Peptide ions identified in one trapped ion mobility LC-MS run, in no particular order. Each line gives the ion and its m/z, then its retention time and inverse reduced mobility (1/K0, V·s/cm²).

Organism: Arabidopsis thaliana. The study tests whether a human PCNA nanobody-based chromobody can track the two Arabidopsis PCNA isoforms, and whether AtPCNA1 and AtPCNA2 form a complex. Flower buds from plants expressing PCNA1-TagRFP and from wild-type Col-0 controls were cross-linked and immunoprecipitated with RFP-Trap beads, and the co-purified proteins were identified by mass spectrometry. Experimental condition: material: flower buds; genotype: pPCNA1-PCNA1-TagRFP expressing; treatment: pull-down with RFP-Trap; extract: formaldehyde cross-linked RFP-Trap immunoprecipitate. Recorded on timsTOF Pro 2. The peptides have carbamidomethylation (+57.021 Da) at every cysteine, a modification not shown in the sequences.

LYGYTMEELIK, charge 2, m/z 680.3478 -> 1/K0 0.966, RT 59.2 min
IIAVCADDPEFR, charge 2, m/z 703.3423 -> 1/K0 0.943, RT 40.6 min
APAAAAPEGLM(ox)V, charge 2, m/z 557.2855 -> 1/K0 0.906, RT 40.4 min
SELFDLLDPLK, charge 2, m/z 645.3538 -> 1/K0 0.943, RT 77.3 min
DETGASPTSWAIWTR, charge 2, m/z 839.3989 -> 1/K0 1.027, RT 62.9 min
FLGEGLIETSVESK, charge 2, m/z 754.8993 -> 1/K0 1.001, RT 59.0 min
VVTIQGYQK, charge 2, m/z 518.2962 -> 1/K0 0.850, RT 19.5 min
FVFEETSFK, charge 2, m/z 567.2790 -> 1/K0 0.859, RT 47.0 min
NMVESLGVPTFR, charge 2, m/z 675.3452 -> 1/K0 0.941, RT 57.5 min
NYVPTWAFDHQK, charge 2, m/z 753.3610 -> 1/K0 1.028, RT 41.0 min
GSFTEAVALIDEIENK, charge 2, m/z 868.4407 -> 1/K0 1.089, RT 75.5 min
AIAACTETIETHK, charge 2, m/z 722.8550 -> 1/K0 0.997, RT 16.4 min
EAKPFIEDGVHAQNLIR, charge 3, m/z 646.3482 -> 1/K0 0.947, RT 40.5 min
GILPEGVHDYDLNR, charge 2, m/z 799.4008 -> 1/K0 1.073, RT 40.5 min
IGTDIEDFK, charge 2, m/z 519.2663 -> 1/K0 0.848, RT 32.8 min
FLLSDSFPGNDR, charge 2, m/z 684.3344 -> 1/K0 0.953, RT 53.7 min
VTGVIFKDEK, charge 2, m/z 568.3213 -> 1/K0 0.918, RT 21.6 min
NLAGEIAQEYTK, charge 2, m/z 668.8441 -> 1/K0 0.940, RT 39.9 min
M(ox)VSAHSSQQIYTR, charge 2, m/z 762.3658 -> 1/K0 0.975, RT 18.5 min
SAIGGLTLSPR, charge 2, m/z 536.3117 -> 1/K0 0.895, RT 40.2 min
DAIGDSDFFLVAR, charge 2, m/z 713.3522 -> 1/K0 0.979, RT 66.7 min
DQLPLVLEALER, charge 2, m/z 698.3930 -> 1/K0 0.972, RT 75.2 min
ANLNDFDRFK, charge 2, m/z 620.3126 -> 1/K0 0.934, RT 31.9 min
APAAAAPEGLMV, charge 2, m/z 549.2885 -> 1/K0 0.851, RT 50.6 min
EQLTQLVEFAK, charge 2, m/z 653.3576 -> 1/K0 0.960, RT 57.7 min
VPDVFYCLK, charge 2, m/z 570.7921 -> 1/K0 0.869, RT 53.8 min
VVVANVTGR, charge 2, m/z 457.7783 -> 1/K0 0.796, RT 18.1 min
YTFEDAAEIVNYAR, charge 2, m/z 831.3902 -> 1/K0 1.065, RT 62.4 min
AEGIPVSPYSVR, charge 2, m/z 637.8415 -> 1/K0 0.917, RT 37.1 min
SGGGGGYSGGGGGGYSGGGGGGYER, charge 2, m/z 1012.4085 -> 1/K0 1.083, RT 12.9 min
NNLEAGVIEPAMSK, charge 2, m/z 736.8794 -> 1/K0 0.968, RT 37.3 min
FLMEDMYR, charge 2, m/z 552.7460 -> 1/K0 0.886, RT 46.6 min
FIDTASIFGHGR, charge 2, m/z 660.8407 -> 1/K0 0.977, RT 47.4 min
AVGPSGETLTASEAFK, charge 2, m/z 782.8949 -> 1/K0 1.023, RT 37.2 min
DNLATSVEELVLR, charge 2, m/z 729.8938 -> 1/K0 0.998, RT 75.4 min
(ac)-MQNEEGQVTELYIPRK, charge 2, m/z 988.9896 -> 1/K0 1.174, RT 49.1 min
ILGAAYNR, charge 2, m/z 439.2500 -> 1/K0 0.786, RT 18.0 min
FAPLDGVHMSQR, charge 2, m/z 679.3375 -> 1/K0 1.003, RT 35.3 min
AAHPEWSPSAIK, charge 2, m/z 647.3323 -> 1/K0 0.967, RT 24.9 min
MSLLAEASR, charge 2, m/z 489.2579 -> 1/K0 0.826, RT 33.7 min
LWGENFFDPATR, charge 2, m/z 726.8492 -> 1/K0 0.960, RT 65.8 min
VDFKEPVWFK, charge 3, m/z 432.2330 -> 1/K0 0.785, RT 52.7 min
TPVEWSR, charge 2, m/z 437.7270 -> 1/K0 0.797, RT 19.2 min
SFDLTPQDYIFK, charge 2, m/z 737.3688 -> 1/K0 0.992, RT 68.0 min
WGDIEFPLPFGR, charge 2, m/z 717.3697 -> 1/K0 0.956, RT 76.7 min
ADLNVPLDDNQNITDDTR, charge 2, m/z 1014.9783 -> 1/K0 1.157, RT 42.4 min
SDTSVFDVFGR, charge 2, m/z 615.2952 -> 1/K0 0.894, RT 62.0 min
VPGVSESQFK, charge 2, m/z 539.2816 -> 1/K0 0.849, RT 22.0 min
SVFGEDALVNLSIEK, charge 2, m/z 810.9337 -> 1/K0 1.058, RT 67.2 min
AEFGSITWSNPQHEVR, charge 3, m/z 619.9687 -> 1/K0 0.874, RT 40.7 min
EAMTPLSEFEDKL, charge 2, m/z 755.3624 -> 1/K0 1.006, RT 68.4 min
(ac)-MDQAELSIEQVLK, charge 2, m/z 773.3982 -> 1/K0 1.074, RT 76.2 min
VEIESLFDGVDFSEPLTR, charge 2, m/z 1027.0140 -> 1/K0 1.186, RT 76.1 min
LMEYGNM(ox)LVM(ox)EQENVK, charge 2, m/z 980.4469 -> 1/K0 1.138, RT 37.9 min
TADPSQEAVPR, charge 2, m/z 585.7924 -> 1/K0 0.855, RT 13.9 min
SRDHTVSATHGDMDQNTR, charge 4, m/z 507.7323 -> 1/K0 0.822, RT 11.2 min
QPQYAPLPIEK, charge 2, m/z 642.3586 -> 1/K0 0.917, RT 37.9 min
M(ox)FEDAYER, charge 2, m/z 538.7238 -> 1/K0 0.844, RT 16.4 min
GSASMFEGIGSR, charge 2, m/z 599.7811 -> 1/K0 0.875, RT 35.0 min
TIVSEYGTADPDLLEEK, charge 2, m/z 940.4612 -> 1/K0 1.108, RT 49.1 min
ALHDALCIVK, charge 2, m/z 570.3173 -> 1/K0 0.883, RT 32.5 min
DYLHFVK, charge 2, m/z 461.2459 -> 1/K0 0.818, RT 34.6 min
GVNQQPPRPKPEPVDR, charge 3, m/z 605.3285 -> 1/K0 0.825, RT 12.5 min